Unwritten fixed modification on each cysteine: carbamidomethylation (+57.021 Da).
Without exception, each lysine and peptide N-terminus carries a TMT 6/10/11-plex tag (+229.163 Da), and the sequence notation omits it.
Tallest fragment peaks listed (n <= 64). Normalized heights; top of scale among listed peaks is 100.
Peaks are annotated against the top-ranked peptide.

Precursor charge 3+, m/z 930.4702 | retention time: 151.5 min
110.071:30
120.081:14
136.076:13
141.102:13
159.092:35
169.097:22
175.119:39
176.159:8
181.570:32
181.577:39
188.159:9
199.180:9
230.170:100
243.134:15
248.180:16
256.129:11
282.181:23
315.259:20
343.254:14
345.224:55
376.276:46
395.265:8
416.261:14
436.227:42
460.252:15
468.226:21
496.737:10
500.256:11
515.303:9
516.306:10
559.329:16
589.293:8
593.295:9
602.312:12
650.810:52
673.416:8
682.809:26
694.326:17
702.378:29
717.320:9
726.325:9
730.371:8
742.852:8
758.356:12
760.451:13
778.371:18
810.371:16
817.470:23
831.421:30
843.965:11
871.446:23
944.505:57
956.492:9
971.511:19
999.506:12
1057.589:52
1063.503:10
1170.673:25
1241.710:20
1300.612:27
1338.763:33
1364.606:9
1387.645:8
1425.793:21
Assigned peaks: 230.170 (cleaved tag), 944.505 (y8), 345.224 (y3), 1057.589 (y9), 175.119 (y1), 159.092 (immonium W), 1338.763 (y12), 831.421 (y7), 702.378 (y6), 1300.612 (b10-CH4SO), 682.809 (b10^2), 1170.673 (y10), 871.446 (b6-CH4SO), 282.181 (internal PAL), 1425.793 (y13), 468.226 (b6^2), 1241.710 (y11), 810.371 (b13^2), 460.252 (y4), 999.506 (b8-CH4SO), 256.129 (internal SPA), 496.737 (b7^2), 1063.503 (b8), 726.325 (b11^2), 1364.606 (b10), 717.320 (b11-H2O^2), 395.265 (internal PALL), 1387.645 (b11-CH4SO), 589.293 (y5)
Proposed peptides:
* RDTM(ox)ADGAWDSPALLLELEDAVR, 99%
Modified residues: oxidation on M4
Formula: C117[13C]4H194N31[15N]O41S
Monoisotopic mass: 2788.3904 Da
Precursor mass error: -0.6 ppm
Intensity explained: 55%
Bonds covered: 15 of 22
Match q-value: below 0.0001
Protein: Neuronal pentraxin receptor (Nptxr, Q99J85)
Organism: Mus musculus
Precursor neutral mass: 2788.389 Da

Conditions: Biological source: Mus musculus. Sample conditions: strain: C57BL/6J background; material: hippocampus; time: postnatal day 20; extract: total proteome (phospho-enrichment flow-through), high-pH reversed-phase fraction; tmt mix: 5 control and 5 Ndr1/2 double knockout hippocampi; fraction: high-pH fraction 4. Proteolytic enzyme: trypsin. Measured on Orbitrap Eclipse (HCD).